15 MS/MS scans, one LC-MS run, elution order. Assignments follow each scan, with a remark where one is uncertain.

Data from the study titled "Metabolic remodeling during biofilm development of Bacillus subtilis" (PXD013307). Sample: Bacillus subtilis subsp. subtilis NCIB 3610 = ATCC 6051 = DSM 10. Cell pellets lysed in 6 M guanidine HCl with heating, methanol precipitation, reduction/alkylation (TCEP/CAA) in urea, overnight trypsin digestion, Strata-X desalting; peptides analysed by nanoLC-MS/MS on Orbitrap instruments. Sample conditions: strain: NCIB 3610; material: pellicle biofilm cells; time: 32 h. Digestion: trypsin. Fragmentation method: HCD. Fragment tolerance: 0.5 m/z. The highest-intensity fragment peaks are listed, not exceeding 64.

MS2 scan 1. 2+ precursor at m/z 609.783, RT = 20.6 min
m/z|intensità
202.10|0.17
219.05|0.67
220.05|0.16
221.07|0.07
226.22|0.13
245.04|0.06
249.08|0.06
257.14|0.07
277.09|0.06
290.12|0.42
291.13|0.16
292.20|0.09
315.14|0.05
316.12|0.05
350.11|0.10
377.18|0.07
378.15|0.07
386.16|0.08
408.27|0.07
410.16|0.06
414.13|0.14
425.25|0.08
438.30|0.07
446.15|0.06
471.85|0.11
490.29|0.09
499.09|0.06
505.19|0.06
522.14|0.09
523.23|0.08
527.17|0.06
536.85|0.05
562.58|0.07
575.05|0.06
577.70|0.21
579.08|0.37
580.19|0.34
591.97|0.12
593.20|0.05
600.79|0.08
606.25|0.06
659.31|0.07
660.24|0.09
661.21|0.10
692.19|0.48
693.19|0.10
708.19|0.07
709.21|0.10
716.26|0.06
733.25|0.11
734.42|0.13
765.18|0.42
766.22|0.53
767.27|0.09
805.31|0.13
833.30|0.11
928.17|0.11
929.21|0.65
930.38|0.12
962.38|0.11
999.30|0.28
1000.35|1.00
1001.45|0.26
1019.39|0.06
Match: M(ox)EHLPEQYR - very likely
Monoisotopic mass: 1217.5499 Da
Intensity explained: 14%
Backbone bonds with an ion: 3 of 8
Residues whose order the peaks leave open: M1-E2, P5-R9
Peaks accounted for:
- 692.19: y5
- 805.31: y6 +L
- 471.85: y7^2+ +H
- 277.09: b2 +M(ox)E
- 414.13: b3 +H
- 527.17: b4 +L
- 606.25: b5-18
- 249.08: a2
- 386.16: a3
- 499.09: a4
- 600.79: precursor-18^2+
- 693.19: y5 isotope

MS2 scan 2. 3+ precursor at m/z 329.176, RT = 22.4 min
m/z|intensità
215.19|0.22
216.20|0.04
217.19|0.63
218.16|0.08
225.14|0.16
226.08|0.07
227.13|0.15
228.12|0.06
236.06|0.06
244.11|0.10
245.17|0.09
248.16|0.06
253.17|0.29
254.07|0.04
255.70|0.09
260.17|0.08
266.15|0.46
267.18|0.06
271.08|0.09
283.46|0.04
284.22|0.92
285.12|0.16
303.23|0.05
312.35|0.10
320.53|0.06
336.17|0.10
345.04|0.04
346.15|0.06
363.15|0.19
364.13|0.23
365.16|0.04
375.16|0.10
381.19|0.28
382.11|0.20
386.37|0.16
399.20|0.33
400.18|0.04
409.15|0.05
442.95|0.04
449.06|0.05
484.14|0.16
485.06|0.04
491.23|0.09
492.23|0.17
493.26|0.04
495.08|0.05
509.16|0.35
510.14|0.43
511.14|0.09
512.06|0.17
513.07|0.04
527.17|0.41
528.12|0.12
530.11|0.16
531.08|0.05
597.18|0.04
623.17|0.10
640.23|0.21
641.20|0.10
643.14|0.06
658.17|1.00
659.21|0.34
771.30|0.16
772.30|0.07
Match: TLLMQDHK - near certain
Monoisotopic mass: 984.5063 Da
Intensity explained: 43%
Backbone bonds with an ion: 6 of 7
Residues whose order the peaks leave open: H7-K8
Peaks accounted for:
- 284.22: y2 +HK
- 399.20: y3 +D
- 527.17: y4 +Q
- 658.17: y5 +M
- 771.30: y6 +L
- 386.37: y6^2+
- 442.95: y7^2+ +L
- 215.19: b2 +TL
- 266.15: y2-18
- 381.19: y3-18
- 400.18: y3 isotope
- 528.12: y4 isotope
- 659.21: y5 isotope
- 772.30: y6 isotope

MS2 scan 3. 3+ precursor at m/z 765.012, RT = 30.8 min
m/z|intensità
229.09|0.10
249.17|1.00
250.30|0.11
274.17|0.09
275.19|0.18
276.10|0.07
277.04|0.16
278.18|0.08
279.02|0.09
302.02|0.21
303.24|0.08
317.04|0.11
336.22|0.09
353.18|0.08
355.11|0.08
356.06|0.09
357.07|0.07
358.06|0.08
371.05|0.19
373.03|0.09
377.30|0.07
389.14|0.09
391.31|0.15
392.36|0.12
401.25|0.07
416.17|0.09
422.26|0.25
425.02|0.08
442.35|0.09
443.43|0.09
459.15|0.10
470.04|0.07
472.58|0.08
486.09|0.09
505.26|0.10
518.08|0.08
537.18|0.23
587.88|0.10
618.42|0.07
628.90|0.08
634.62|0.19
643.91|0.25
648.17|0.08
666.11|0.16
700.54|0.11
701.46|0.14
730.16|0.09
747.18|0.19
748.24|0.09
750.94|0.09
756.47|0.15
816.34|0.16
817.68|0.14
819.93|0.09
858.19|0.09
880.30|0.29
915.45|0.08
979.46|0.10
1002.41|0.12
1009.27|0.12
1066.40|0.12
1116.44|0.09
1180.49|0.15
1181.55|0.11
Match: LYDGESVEGYNSVDVEDM(ox)KK - near certain
Monoisotopic mass: 2292.0104 Da
Intensity explained: 34%
Backbone bonds with an ion: 10 of 19
Residues whose order the peaks leave open: L1-Y2, D3-E5, S6-Y10, D14-V15
Peaks accounted for:
- 275.19: y2 +KK
- 422.26: y3 +M(ox)
- 537.18: y4 +D
- 666.11: y5 +E
- 880.30: y7 +DV
- 979.46: y8 +V
- 1066.40: y9 +S
- 1180.49: y10 +N
- 858.19: y15^2+
- 277.04: b2 +LY
- 249.17: a2
- 1181.55: y10 isotope

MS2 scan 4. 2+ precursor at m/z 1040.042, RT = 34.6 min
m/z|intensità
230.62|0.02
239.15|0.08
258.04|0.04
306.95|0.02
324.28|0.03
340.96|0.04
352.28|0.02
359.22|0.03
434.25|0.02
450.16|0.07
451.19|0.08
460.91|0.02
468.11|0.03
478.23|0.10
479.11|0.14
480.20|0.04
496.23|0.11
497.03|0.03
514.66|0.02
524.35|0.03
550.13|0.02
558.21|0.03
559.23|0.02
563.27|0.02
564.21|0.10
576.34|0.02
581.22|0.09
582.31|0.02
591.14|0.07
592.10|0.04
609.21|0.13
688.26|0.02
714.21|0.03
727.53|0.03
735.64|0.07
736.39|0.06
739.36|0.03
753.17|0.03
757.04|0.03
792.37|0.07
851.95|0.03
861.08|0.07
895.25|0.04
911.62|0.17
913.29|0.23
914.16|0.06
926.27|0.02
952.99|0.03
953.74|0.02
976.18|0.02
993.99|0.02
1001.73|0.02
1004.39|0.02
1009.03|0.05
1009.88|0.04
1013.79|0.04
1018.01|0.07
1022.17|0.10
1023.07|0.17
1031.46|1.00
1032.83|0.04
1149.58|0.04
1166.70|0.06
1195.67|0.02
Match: QETHLPVFVDVTHSTGRR - near certain
Monoisotopic mass: 2078.0657 Da
Intensity explained: 63%
Backbone bonds with an ion: 7 of 17
Residues whose order the peaks leave open: Q1-E2, P6-F8, V9-D10, V11-H13, S14-R18
Peaks accounted for:
- 576.34: y5
- 913.29: y8 +VTH
- 564.21: y10^2+ +VD
- 792.37: y14^2+
- 861.08: y15^2+ +H
- 911.62: y16^2+ +T
- 258.04: b2 +QE
- 359.22: b3 +T
- 496.23: b4 +H
- 609.21: b5 +L
- 1166.70: b10
- 558.21: y5-18
- 478.23: b4-18
- 479.11: b4-17
- 591.14: b5-18
- 688.26: b6-18
- 1149.58: b10-17
- 468.11: a4
- 581.22: a5
- 1031.46: precursor-18^2+
- 480.20: b4-17 isotope
- 497.03: b4 isotope
- 914.16: y8 isotope

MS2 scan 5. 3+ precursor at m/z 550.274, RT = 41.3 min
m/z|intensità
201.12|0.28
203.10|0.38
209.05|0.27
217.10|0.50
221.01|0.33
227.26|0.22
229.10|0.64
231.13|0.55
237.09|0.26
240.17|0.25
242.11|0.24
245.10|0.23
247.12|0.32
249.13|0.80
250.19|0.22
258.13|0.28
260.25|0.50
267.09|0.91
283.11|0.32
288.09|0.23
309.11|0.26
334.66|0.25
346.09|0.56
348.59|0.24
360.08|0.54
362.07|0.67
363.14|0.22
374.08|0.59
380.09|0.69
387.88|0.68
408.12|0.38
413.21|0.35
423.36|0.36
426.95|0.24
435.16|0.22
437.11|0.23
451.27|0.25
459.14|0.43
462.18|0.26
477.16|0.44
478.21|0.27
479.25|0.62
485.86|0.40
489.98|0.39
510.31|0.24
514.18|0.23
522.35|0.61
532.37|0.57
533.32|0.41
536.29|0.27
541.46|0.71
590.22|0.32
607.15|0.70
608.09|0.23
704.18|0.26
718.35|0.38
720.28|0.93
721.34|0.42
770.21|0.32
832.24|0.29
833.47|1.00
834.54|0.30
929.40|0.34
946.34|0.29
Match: IDMVMINNNNTELK - very likely
Monoisotopic mass: 1647.7960 Da
Intensity explained: 16%
Backbone bonds with an ion: 8 of 13
Residues whose order the peaks leave open: I1-D2, N9-E12, L13-K14
Peaks accounted for:
- 260.25: y2 +LK
- 718.35: y6
- 832.24: y7 +N
- 946.34: y8 +N
- 229.10: b2 +ID
- 360.08: b3 +M
- 459.14: b4 +V
- 590.22: b5 +M
- 242.11: y2-18
- 514.18: b9-18^2+
- 201.12: a2

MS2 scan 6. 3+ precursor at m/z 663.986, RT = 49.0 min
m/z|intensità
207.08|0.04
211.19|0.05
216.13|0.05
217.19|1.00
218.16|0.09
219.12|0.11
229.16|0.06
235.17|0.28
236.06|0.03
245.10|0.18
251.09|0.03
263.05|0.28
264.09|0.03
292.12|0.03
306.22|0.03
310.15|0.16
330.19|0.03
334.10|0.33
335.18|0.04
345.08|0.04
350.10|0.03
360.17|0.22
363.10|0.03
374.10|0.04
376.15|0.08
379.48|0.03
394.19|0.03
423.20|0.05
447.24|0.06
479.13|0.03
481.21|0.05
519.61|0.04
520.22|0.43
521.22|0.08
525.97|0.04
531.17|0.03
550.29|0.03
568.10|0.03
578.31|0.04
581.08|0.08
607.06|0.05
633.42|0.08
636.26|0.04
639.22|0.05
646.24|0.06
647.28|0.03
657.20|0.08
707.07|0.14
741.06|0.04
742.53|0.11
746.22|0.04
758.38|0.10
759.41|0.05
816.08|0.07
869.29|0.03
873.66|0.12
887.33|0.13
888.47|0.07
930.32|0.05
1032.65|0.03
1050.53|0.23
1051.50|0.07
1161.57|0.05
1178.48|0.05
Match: MLDFAFSQYETHPLYK - near certain
Monoisotopic mass: 1988.9342 Da
Intensity explained: 58%
Backbone bonds with an ion: 13 of 15
Residues whose order the peaks leave open: M1-L2, Y15-K16
Peaks accounted for:
- 310.15: y2 +YK
- 423.20: y3 +L
- 520.22: y4 +P
- 657.20: y5 +H
- 758.38: y6 +T
- 887.33: y7 +E
- 1050.53: y8 +Y
- 525.97: y8^2+
- 1178.48: y9 +Q
- 633.42: y10^2+ +S
- 707.07: y11^2+ +F
- 742.53: y12^2+ +A
- 816.08: y13^2+ +F
- 873.66: y14^2+ +D
- 245.10: b2 +ML
- 360.17: b3 +D
- 578.31: b5 +FA
- 292.12: y2-18
- 217.19: a2
- 521.22: y4 isotope
- 759.41: y6 isotope
- 888.47: y7 isotope
- 1051.50: y8 isotope

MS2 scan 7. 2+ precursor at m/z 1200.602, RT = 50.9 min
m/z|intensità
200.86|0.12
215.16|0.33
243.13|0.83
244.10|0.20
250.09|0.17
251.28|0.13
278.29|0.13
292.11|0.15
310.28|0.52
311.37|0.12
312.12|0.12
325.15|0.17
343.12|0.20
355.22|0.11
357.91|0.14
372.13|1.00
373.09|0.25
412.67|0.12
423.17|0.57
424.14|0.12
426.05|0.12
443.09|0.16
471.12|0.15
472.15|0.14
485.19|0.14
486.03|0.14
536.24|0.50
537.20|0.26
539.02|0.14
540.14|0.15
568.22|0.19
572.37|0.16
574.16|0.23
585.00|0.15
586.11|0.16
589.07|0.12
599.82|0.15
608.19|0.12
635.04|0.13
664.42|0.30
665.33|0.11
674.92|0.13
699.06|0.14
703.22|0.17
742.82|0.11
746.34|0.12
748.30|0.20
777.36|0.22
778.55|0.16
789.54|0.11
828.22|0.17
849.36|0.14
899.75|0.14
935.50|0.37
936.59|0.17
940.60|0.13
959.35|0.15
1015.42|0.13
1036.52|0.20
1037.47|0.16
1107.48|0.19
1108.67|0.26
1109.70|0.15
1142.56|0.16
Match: IEEVNYGSQSGEATSALQLLYK - near certain
Monoisotopic mass: 2399.1856 Da
Intensity explained: 50%
Backbone bonds with an ion: 11 of 21
Residues whose order the peaks leave open: I1-E2, N5-Y6, G7-S10, G11-A13, S15-L17, Y21-K22
Peaks accounted for:
- 310.28: y2 +YK
- 423.17: y3 +L
- 536.24: y4 +L
- 664.42: y5 +Q
- 935.50: y8 +SAL
- 1036.52: y9 +T
- 243.13: b2 +IE
- 372.13: b3 +E
- 471.12: b4 +V
- 748.30: b6 +NY
- 1107.48: b10
- 292.11: y2-18
- 568.22: b5-17
- 215.16: a2
- 777.36: y6 or a7
- 373.09: b3 isotope
- 424.14: y3 isotope
- 665.33: y5 isotope
- 936.59: y8 isotope
- 1037.47: y9 isotope

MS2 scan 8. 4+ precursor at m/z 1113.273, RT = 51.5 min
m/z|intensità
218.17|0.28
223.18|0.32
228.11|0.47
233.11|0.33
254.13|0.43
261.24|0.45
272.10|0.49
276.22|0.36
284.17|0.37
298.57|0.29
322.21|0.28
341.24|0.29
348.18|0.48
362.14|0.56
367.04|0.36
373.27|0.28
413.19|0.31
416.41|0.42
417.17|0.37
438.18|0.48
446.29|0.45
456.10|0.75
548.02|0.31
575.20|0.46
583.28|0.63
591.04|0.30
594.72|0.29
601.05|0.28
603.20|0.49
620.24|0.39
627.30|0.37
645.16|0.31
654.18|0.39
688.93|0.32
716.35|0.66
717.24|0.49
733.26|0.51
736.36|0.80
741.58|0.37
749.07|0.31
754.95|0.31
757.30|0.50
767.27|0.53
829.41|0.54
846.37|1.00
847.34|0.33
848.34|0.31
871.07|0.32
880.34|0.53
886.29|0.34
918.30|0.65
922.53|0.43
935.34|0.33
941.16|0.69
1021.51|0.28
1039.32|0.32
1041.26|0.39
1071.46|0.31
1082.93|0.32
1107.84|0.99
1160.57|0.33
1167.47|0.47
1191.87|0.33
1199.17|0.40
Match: LASYANILPSSTTPTIPYTVNTM(ox)DEHLDMM(ox)MVC(cam)HHLDAK - long shot; alternatively LASYANILPSSTTPTIPYTVNTMDEHLDM(ox)MM(ox)VC(cam)HHLDAK - long shot; alternatively LASYANILPSSTTPTIPYTVNTMDEHLDM(ox)M(ox)MVC(cam)HHLDAK - long shot; alternatively LASYANILPSSTTPTIPYTVNTMDEHLDMM(ox)M(ox)VC(cam)HHLDAK - long shot
Peaks accounted for (first sequence):
- 218.17: y2 +AK
- 446.29: y4 +LD
- 583.28: y5 +H
- 880.34: y7 +C(cam)H
- 272.10: b3 +LAS
- 620.24: b6 +YAN
- 733.26: b7 +I
- 846.37: b8 +L
- 847.34: b8 isotope

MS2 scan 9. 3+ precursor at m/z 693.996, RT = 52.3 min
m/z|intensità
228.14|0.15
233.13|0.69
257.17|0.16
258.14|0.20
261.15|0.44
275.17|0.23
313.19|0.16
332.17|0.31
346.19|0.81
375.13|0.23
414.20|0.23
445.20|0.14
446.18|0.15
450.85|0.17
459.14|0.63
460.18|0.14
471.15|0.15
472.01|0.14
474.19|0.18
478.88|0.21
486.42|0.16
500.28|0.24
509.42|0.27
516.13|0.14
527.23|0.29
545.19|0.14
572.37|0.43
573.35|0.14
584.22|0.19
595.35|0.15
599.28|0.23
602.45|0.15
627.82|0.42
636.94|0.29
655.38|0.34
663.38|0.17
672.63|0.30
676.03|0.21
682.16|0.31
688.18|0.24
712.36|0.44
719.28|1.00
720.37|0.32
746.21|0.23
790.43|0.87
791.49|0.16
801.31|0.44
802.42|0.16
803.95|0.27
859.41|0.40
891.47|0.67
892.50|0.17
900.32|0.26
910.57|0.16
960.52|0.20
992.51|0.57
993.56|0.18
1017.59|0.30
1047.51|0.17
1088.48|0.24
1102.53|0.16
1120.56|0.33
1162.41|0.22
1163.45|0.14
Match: M(ox)LNVSEDIDFVSDHMLAK - very likely
Monoisotopic mass: 2078.9653 Da
Intensity explained: 23%
Backbone bonds with an ion: 8 of 17
Residues whose order the peaks leave open: M1-L2, S5-I8, S12-D13, H14-K18
Peaks accounted for:
- 599.28: y5
- 801.31: y7 +SD
- 900.32: y8 +V
- 1047.51: y9 +F
- 1162.41: y10 +D
- 803.95: y14^2+
- 910.57: y16^2+ +NV
- 261.15: b2 +M(ox)L
- 375.13: b3 +N
- 474.19: b4 +V
- 313.19: y3-18
- 445.20: y4-17
- 233.13: a2
- 446.18: a4
- 688.18: precursor-18^3+
- 802.42: y7 isotope
- 1163.45: y10 isotope

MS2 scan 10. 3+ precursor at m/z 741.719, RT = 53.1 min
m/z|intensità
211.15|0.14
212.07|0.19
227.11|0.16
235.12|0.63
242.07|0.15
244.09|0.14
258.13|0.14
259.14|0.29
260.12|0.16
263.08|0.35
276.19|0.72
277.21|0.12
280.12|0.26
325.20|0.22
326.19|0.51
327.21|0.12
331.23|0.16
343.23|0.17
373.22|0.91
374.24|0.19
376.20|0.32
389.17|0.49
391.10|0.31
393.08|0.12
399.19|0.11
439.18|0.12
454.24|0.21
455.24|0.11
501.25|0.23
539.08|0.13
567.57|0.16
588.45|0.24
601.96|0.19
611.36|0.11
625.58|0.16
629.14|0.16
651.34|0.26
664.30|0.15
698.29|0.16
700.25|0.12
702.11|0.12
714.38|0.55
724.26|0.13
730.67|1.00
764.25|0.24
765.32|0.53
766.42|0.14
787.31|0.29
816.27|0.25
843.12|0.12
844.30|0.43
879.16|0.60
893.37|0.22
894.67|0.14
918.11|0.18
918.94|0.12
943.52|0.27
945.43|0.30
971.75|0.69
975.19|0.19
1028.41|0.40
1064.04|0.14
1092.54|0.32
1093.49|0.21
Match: M(ox)QLFDLPLDQLQTYKPEK - near certain
Monoisotopic mass: 2222.1293 Da
Intensity explained: 35%
Backbone bonds with an ion: 11 of 17
Residues whose order the peaks leave open: M1-L3, P7-L8, D9-L11, E17-K18
Peaks accounted for:
- 276.19: y2 +EK
- 373.22: y3 +P
- 501.25: y4 +K
- 664.30: y5 +Y
- 765.32: y6 +T
- 893.37: y7 +Q
- 625.58: y10^2+ +DQL
- 730.67: y12^2+ +PL
- 844.30: y14^2+ +DL
- 918.11: y15^2+ +F
- 389.17: b3 +M(ox)QL
- 651.34: b5 +FD
- 258.13: b2-18 or y2-18
- 259.14: y2-17 or b2-17
- 374.24: y3 isotope
- 766.42: y6 isotope

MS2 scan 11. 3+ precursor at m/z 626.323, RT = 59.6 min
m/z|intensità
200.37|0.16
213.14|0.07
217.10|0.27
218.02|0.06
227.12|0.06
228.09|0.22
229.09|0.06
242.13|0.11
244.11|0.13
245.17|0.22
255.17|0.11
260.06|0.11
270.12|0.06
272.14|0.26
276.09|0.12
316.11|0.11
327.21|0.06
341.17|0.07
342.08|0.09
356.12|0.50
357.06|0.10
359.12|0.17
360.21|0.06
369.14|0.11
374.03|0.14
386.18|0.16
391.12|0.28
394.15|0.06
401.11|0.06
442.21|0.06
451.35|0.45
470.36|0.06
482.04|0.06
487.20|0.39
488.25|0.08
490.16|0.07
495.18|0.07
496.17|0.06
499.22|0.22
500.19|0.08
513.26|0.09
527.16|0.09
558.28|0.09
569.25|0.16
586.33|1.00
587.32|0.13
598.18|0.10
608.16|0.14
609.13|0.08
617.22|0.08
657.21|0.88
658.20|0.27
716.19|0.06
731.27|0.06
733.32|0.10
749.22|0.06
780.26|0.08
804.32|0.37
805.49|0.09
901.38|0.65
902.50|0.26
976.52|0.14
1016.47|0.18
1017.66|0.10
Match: NIQMVFQDPFASLNPR - very likely
Monoisotopic mass: 1875.9302 Da
Intensity explained: 65%
Backbone bonds with an ion: 12 of 15
Residues whose order the peaks leave open: N1-I2, V5-F6, P15-R16
Peaks accounted for:
- 272.14: y2 +PR
- 386.18: y3 +N
- 499.22: y4 +L
- 586.33: y5 +S
- 657.21: y6 +A
- 804.32: y7 +F
- 901.38: y8 +P
- 451.35: y8^2+
- 1016.47: y9 +D
- 228.09: b2 +NI
- 356.12: b3 +Q
- 487.20: b4 +M
- 733.32: b6 +VF
- 976.52: b8 +QD
- 369.14: y3-17
- 442.21: y8-18^2+
- 558.28: a5
- 569.25: b5-17 or y5-17
- 357.06: b3 isotope
- 488.25: b4 isotope
- 500.19: y4 isotope
- 587.32: y5 isotope
- 658.20: y6 isotope
- 805.49: y7 isotope
- 902.50: y8 isotope
- 1017.66: y9 isotope

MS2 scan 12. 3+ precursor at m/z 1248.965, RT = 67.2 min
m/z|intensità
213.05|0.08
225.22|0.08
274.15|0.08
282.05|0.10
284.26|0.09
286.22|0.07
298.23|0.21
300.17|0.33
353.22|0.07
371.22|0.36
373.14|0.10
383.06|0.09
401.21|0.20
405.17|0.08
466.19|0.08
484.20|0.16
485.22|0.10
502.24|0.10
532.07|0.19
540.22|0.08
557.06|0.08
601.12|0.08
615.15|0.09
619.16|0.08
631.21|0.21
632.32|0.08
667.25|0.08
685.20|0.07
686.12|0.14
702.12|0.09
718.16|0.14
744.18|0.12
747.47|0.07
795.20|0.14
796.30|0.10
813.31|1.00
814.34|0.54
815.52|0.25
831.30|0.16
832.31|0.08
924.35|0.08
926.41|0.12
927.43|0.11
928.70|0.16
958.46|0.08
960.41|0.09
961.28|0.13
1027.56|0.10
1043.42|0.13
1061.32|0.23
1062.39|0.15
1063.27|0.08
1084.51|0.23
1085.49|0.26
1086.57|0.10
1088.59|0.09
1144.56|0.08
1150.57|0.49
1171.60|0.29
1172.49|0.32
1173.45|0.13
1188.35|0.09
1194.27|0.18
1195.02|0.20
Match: ALLPSDTTESLETPDGYVSWVLAQSGTIPTMISHK - very likely
Monoisotopic mass: 3743.8604 Da
Intensity explained: 39%
Backbone bonds with an ion: 13 of 34
Residues whose order the peaks leave open: A1-L3, P4-T13, P14-V18, S19-L22, A23-Q24, P29-T30, H34-K35
Peaks accounted for:
- 284.26: y2 +HK
- 371.22: y3 +S
- 484.20: y4 +I
- 615.15: y5 +M
- 813.31: y7 +PT
- 926.41: y8 +I
- 1027.56: y9 +T
- 1084.51: y10 +G
- 1171.60: y11 +S
- 686.12: y13^2+ +AQ
- 928.70: y17^2+
- 1194.27: y22^2+
- 298.23: b3 +ALL
- 1188.35: b22^2+
- 353.22: y3-18
- 466.19: y4-18
- 814.34: y7 isotope

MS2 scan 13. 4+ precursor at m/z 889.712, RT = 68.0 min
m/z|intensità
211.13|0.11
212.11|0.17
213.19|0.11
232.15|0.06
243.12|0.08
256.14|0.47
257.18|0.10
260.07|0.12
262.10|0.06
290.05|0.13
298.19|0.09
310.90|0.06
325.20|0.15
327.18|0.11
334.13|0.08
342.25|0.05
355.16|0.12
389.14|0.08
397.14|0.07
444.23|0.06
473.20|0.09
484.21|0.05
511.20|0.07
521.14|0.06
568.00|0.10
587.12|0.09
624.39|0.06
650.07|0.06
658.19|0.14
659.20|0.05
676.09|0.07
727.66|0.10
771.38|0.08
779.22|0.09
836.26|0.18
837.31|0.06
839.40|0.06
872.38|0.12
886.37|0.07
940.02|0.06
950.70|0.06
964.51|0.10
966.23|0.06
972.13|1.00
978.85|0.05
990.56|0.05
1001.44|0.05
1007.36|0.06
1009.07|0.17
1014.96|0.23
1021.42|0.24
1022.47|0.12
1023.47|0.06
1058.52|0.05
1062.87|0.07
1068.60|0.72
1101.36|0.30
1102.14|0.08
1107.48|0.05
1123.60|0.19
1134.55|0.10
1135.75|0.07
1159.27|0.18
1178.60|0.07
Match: AAIVC(cam)EPSLVSLAHELSFGDLVLLGKGEEMTGGR - very likely
Monoisotopic mass: 3554.8113 Da
Intensity explained: 24%
Backbone bonds with an ion: 11 of 33
Residues whose order the peaks leave open: A1-I3, C5-L9, V10-V22, M30-G32, G33-R34
Peaks accounted for:
- 232.15: y2 +GR
- 521.14: y5 +MTG
- 779.22: y7 +EE
- 836.26: y8 +G
- 964.51: y9 +K
- 1021.42: y10 +G
- 511.20: y10^2+
- 1134.55: y11 +L
- 568.00: y11^2+
- 624.39: y12^2+ +L
- 872.38: y25^3+
- 256.14: b3 +AAI
- 355.16: b4 +V
- 327.18: a4
- 837.31: y8 isotope

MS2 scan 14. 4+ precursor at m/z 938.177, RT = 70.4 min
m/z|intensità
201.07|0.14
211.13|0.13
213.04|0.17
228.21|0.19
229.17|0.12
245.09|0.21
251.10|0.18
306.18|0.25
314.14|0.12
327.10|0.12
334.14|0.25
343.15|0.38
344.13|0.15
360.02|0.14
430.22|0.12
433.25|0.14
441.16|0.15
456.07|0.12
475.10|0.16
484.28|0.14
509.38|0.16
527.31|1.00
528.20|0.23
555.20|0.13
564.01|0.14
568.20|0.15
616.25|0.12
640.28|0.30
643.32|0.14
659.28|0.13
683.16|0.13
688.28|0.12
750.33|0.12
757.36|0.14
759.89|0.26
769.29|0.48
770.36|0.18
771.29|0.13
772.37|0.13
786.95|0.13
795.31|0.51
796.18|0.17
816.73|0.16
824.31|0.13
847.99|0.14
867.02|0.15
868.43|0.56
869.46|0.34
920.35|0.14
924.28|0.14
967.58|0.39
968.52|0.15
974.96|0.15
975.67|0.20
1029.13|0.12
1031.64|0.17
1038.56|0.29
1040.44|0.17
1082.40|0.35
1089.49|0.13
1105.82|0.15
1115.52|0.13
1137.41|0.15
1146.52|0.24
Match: MFTM(ox)DDLNQMDTQTLTDTLGSIFEHSSWIAER - likely; alternatively M(ox)FTMDDLNQMDTQTLTDTLGSIFEHSSWIAER - long shot; alternatively MFTMDDLNQM(ox)DTQTLTDTLGSIFEHSSWIAER - long shot
Peaks accounted for (first sequence):
- 759.89: y13^2+
- 867.02: y15^2+ +TL
- 974.96: y17^2+ +TD
- 1031.64: y18^2+ +L
- 1082.40: y19^2+ +T
- 1146.52: y20^2+ +Q
- 527.31: b4
- 757.36: b6 +DD
- 251.10: a2
- 688.28: y18^3+ or y11^2+
- 528.20: b4 isotope

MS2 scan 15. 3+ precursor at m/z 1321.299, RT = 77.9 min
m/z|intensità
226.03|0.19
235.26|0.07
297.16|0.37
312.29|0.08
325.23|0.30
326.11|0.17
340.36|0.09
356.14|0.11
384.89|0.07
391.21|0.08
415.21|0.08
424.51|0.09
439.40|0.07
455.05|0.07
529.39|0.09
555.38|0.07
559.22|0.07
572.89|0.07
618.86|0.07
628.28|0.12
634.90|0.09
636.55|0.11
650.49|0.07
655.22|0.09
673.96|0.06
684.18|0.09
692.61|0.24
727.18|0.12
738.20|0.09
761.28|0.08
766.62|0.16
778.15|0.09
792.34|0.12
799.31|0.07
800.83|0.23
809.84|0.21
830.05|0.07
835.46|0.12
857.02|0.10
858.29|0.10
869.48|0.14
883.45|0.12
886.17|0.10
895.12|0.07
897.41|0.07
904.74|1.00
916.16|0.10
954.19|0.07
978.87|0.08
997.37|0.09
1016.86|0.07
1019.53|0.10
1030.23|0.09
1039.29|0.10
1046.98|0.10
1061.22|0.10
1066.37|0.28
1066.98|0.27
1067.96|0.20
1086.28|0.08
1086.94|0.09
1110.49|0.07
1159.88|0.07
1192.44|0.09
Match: DSNAVYQHGIDALFSIVPGAVPLEDAFEHAAEYMER - very likely
Monoisotopic mass: 3960.8629 Da
Intensity explained: 33%
Backbone bonds with an ion: 11 of 35
Residues whose order the peaks leave open: D1-A4, V5-Y6, H8-A12, L13-F14, I16-V17, P18-V21, P22-L23, E24-H29, E32-R36
Peaks accounted for:
- 727.18: y5
- 869.48: y7 +AA
- 799.31: y13^2+
- 904.74: y15^2+ +PL
- 1066.37: y19^2+
- 1192.44: y32^3+
- 650.49: b6
- 778.15: b7 +Q
- 636.55: b12^2+
- 766.62: b14^2+ +LF
- 809.84: b15^2+ +S
- 916.16: b17^2+ +IV
- 761.28: b7-17
- 897.41: b8-18
- 1019.53: b20-18^2+